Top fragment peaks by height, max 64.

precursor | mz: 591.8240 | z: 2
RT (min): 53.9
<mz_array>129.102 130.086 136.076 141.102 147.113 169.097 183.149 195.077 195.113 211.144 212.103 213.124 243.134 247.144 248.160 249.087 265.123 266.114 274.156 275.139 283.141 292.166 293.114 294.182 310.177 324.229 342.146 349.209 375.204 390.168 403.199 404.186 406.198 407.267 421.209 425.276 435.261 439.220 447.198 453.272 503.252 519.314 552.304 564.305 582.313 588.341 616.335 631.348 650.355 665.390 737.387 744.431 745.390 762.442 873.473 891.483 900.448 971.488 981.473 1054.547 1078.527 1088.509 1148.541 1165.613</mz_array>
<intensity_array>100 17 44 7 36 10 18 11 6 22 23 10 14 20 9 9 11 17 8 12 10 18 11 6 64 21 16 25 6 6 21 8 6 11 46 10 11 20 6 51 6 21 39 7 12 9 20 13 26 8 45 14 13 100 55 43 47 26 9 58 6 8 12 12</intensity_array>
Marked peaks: 129.10 y1-H2O; 130.09 y1-NH3; 136.08 Imm-Y; 147.11 y1; 183.15 PI-CO internal; 211.14 PI internal; 243.13 LE internal; 274.16 b2-H2O; 275.14 b2-NH3; 292.17 b2; 293.11 YE internal; 310.18 y2; 324.23 PIL internal; 390.17 YEP internal; 403.20 b3-H2O; 404.19 b3-NH3; 406.20 LEY internal; 421.21 b3; 439.22 y3; 453.27 EPIL internal; 503.25 YEPI internal; 552.30 y4; 616.34 PILEY internal; 631.35 b5; 665.39 y5; 744.43 b6; 762.44 y6; 873.47 b7; 891.48 y7; 1054.55 y8
Match: KYEPILEYK
Est. probability: 0.99
Other contenders: n/a
PTMs: none
Calculated monoisotopic mass: 1181.6332 Da
Mass error: +0.2 ppm
Order not shown by the fragments: none
Probable second peptide in the scan: NPAYSMGITTK, 2+, precursor 591.79. Ions: 212.10 b2; 248.16 y2; 283.14 b3; 349.21 y3; 519.31 y5; 650.36 y6; 737.39 y7; 900.45 y8; 971.49 y9

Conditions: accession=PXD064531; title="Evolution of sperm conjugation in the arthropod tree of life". Sample conditions: organism: Cuerna striata; material: spermatostyles (pooled from several males); extract: SDS-PAGE gel slice, in-gel tryptic digest; fraction: gel slice 2. Enzyme used for proteolysis: trypsin. Recorded on Orbitrap Fusion Lumos.